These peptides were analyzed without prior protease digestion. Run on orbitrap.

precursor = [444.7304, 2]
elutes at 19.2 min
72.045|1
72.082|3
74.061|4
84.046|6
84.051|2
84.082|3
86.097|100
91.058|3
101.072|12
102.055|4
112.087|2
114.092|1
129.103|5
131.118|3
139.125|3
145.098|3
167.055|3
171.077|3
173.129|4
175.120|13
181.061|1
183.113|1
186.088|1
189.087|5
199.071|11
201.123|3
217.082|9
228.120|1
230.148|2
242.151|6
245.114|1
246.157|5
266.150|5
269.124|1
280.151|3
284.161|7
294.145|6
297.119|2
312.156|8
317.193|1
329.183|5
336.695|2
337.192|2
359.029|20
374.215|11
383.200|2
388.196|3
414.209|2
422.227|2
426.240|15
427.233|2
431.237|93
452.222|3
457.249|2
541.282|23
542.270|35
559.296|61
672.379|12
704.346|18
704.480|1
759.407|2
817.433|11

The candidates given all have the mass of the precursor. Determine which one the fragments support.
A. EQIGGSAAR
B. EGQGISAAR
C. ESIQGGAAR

Option C.

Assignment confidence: 99%
Marked peaks: imm. E-H2O = 84.046, imm. L/I = 86.097, imm. Q = 101.072, a1 = 102.055, imm. R-NH3 = 112.087, internal SI-CO = 173.129, y1 = 175.120, internal SI-H2O = 183.113, internal QG = 186.088, a2 = 189.087, b2-H2O = 199.071, internal SI = 201.123, b2 = 217.082, internal IQ = 242.151, y2 = 246.157, y6 2+ = 280.151, b3-H2O = 312.156, y3 = 317.193, internal SIQ = 329.183, y7 2+ = 336.695, y4 = 374.215, y5-NH3 = 414.209, y5 = 431.237, y6-NH3 = 542.270, y6 = 559.296, y7 = 672.379, y8 = 759.407